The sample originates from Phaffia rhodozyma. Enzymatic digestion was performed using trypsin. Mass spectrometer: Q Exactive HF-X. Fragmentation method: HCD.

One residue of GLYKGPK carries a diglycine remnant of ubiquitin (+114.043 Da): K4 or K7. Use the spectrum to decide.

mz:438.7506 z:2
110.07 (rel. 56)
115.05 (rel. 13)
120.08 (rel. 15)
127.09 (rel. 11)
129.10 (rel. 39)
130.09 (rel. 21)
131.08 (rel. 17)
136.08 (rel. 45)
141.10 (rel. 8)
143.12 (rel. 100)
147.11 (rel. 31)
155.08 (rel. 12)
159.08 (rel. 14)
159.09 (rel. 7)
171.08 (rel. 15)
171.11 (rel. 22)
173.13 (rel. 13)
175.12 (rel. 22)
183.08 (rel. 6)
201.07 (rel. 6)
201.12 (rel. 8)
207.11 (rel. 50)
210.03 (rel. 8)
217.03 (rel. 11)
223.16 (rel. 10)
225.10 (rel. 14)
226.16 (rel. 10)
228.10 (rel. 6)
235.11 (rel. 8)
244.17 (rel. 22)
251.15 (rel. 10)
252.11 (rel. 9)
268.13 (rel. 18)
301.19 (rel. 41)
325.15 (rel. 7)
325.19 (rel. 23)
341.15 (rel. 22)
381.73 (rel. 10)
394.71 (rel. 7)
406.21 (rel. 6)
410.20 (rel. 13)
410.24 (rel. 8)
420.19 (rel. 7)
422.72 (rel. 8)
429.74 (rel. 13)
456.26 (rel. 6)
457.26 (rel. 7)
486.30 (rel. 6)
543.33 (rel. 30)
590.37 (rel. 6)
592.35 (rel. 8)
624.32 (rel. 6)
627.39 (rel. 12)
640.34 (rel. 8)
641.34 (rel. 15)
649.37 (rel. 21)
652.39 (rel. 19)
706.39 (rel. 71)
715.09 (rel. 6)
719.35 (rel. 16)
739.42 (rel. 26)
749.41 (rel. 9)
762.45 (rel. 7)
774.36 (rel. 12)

The modification is on K4: GLYK[+114.0429]GPK. K4 accounts for y1 at 147.11, y2 at 244.17 and y3 at 301.19, which K7 cannot do.

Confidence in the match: secure
Peak annotations: y1-H2O = 129.10, y1-NH3 = 130.09, immonium Y = 136.08, a2 = 143.12, y1 = 147.11, b2 = 171.11, y2-H2O = 226.16, y2 = 244.17, y3 = 301.19, y6++ = 410.24, y4 = 543.33, y5 = 706.39